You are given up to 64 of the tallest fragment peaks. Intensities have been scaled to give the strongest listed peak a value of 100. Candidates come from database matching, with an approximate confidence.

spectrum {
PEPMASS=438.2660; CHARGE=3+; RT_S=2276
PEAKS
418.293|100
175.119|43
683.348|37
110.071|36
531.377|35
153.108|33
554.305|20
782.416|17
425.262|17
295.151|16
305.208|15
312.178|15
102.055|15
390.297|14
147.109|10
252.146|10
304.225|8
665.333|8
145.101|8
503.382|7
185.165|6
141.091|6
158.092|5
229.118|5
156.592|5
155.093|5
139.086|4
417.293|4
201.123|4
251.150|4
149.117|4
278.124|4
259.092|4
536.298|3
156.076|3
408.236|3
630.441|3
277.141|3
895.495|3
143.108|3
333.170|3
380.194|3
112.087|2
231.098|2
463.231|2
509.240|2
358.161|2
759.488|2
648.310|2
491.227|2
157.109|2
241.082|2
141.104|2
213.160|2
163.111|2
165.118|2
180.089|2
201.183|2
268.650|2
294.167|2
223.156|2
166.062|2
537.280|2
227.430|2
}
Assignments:
- y1+ +R, 175.119
- y2+ +H, 312.178
- y2++, 156.592
- y3+ +I, 425.262
- y4+ +E, 554.305
- y5+ +E, 683.348
- y6+ +V, 782.416
- y7+ +L, 895.495
- b1+ +[iTRAQ8plex]-L, 418.293
- b2+ +L, 531.377
- b3+ +V, 630.441
- b4+ +E, 759.488
- y1-H2O+, 157.109
- y1-NH3+, 158.092
- y2-H2O+, 294.167
- y2-NH3+, 295.151
- y3-NH3+, 408.236
- y4-H2O+, 536.298
- y4-NH3+, 537.280
- y4-H2O++, 268.650
- y5-H2O+, 665.333
- y5-H2O++, 333.170
- a1+, 390.297
- a2+, 503.382
- LV-CO internal, 185.165
- VE-CO internal, 201.123
- LV internal, 213.160
- IH-CO internal, 223.156
- VE internal, 229.118
- EE-CO internal, 231.098
- EE-H2O internal, 241.082
- IH internal, 251.150
- EE internal, 259.092
- VEE internal, 358.161
- EIH internal, 380.194
- imm(E), 102.055
- imm(H), 110.071
- imm(R-NH3), 112.087
Hits: {"[iTRAQ8plex]-LLVEEIHR": "99%"}
Modifications: an iTRAQ 8-plex tag on the N-terminus | Formula: C52[13C]7H101N16[15N]O16 | Explained intensity: 76% | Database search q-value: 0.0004 | Stretches of unproven order: none

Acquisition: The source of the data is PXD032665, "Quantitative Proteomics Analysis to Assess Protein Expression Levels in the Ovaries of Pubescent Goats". The analysed material came from Capra hircus. Sample details: strain: Anhui white goat; material: ovary; itraq mix: prepubertal and pubertal ovaries. The digest was prepared with trypsin. Instrument used: Q Exactive HF.